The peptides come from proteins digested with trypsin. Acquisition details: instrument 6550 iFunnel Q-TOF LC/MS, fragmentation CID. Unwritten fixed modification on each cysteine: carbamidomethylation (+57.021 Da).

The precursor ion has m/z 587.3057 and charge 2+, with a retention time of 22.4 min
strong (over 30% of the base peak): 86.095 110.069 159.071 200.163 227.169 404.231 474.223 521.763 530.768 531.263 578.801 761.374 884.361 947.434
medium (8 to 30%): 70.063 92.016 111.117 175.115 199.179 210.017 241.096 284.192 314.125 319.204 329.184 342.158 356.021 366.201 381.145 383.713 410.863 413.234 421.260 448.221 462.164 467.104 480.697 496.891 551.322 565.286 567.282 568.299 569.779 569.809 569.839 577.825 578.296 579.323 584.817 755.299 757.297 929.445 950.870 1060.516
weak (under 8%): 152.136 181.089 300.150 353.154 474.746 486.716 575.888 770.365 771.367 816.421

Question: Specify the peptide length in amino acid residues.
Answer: Residues: 11.

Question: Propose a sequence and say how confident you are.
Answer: ILGEGHYGTAR (99%)

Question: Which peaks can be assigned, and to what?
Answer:
- y4, 404.231
- y5, 567.282
- y7, 761.374
- y9, 947.434
- y9++, 474.223
- y10, 1060.516
- y10++, 530.768
- b3, 284.192
- b4, 413.234
- y10-H2O++, 521.763
- a2, 199.179
- prec-H2O++, 578.296
- prec-NH3++, 578.801
- immonium L/I, 86.095
- immonium H, 110.069